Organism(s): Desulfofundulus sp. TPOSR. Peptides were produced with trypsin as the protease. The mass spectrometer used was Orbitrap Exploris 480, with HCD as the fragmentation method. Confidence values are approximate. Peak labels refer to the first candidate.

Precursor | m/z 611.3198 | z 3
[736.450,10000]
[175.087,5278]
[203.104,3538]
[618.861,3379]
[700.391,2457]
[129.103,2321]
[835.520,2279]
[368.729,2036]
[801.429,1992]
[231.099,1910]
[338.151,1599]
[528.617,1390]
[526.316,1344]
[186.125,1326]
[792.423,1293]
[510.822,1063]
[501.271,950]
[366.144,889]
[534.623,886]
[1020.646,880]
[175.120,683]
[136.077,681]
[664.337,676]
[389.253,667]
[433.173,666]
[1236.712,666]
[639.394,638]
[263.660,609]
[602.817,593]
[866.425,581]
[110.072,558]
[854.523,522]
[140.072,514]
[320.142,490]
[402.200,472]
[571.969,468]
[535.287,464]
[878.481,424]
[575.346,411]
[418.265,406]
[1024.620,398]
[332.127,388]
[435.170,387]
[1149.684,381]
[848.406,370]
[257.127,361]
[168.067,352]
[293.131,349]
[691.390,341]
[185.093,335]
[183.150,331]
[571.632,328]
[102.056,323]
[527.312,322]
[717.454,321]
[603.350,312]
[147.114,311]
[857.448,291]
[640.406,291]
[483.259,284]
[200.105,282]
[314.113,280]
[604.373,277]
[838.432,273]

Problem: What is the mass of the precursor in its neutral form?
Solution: Mass (neutral) 1830.938 Da, computed as (m/z − 1.00728) × 3.

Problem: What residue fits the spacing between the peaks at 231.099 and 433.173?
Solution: Delta = 202.074; match: tryptophan (W) with oxidation (residue mass 202.074).

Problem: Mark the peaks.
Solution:
- y1 +R, 175.120
- y3 +TL, 389.253
- y4 +H, 526.316
- y4++, 263.660
- y5 +L, 639.394
- y6 +P, 736.450
- y6++, 368.729
- y7 +V, 835.520
- y7++, 418.265
- y9 +GK, 1020.646
- y9++, 510.822
- y10 +E, 1149.684
- y10++, 575.346
- y11 +S, 1236.712
- y11++, 618.861
- y12++ +Y, 700.391
- y13++ +W[+15.9949], 801.429
- y13+++, 534.623
- b2 +TE, 231.099
- b3 +W[+15.9949], 433.173
- y3-H2O++, 186.125
- y12-H2O++, 691.390
- y13-H2O++, 792.423
- y14-NH3++, 857.448
- a2, 203.104
- internal-EW[+15.9949]-H2O, 314.113
- internal-EW[+15.9949], 332.127
- internal-W[+15.9949]Y-CO, 338.151
- internal-W[+15.9949]Y, 366.144
- internal-SEGK, 402.200
- immonium E, 102.056
- immonium H, 110.072
- immonium Y, 136.077

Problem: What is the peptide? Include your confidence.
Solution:
1. TEW[+15.9949]YSEGKVPLHTLR (90%)